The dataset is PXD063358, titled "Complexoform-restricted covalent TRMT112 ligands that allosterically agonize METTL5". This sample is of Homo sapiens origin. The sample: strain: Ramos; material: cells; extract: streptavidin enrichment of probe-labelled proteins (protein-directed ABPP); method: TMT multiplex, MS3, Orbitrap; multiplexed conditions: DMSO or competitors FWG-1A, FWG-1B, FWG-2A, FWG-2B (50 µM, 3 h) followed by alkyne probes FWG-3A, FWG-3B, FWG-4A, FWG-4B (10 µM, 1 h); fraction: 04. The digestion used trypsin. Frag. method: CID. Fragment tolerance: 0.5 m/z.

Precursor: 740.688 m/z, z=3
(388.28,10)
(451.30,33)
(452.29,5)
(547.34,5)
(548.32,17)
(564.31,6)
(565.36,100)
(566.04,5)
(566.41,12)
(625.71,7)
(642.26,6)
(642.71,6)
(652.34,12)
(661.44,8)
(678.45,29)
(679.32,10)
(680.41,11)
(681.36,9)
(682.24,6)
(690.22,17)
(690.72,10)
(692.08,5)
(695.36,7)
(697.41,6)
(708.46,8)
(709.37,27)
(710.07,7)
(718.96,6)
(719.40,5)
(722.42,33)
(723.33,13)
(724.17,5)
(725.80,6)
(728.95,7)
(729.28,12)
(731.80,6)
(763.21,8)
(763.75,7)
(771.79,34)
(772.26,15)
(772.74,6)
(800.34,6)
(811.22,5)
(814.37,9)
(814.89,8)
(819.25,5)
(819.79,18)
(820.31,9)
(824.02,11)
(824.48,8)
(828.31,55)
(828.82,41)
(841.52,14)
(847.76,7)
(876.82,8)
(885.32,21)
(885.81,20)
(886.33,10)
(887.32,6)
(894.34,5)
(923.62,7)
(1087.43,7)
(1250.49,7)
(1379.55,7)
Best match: NYHSGNDVEAYEYLNK(tmtpro) [90%]
Elemental formula: C92[13C]7H143N23[15N]2O33; Theoretical neutral mass: 2219.0456 Da; Intensity explained: 49%; Backbone bonds with an ion: 6 of 15; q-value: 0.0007; Protein: NEDD8 ultimate buster 1 (NUB1, Q9Y5A7); Measured neutral mass: 2219.042 Da; Stretches of unproven order: N1-A10
Fragment matches:
451.30: y1
565.36: y2
678.45: y3
841.52: y4
1087.43: b10
1250.49: b11
625.71: b11++
1379.55: b12
690.22: b12++
771.79: b13++
828.31: b14++
885.32: b15++
547.34: y2-H2O
548.32: y2-NH3
661.44: y3-NH3
824.48: y4-NH3
819.79: b14-NH3++ or b14-H2O++
876.82: b15-NH3++ or b15-H2O++
452.29: y1 isotope
679.32: y3 isotope